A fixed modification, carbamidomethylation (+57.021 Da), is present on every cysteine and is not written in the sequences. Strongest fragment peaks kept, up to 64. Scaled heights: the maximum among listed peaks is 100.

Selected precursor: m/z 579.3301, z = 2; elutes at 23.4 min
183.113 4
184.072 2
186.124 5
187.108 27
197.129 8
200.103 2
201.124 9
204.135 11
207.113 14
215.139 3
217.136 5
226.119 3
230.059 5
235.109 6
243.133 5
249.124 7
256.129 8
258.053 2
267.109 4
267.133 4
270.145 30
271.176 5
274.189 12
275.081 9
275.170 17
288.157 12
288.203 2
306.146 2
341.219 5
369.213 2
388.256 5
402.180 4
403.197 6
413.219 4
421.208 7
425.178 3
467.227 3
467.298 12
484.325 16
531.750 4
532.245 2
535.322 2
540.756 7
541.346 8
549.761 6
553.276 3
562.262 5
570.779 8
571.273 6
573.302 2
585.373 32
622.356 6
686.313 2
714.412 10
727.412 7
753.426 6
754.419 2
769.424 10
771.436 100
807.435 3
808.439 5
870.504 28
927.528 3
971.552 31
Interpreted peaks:
y2 288.203
y4 484.325
y5 585.373
y6 714.412
y7 771.436
y8 870.504
y9 971.552
b2 187.108
b3 288.157
y2-NH3 271.176
y4-NH3 467.298
y7-H2O 753.426
b3-H2O 270.145
b4-H2O 369.213
internal VT-H2O 183.113
internal PV 197.129
internal VT 201.124
Peptide call: SVTVGETPVIR
Est. probability: 99%
Next best: none in contention
Precursor error: +0.4 ppm | Share of listed intensity explained: 57% | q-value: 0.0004 | Observed mass: 1156.646 Da

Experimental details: Recorded for this sample: organism: Escherichia coli prey with Bdellovibrio bacteriovorus predator; strain: B. bacteriovorus HD100 Δbd0875 on E. coli S17-1; material: empty bdelloplasts enriched by Percoll gradient; genotype: predator deletion of bd0875 (MIDAS adhesin). Digestion of the proteins employed trypsin. Instrument used: Q Exactive. Fragmentation used: HCD.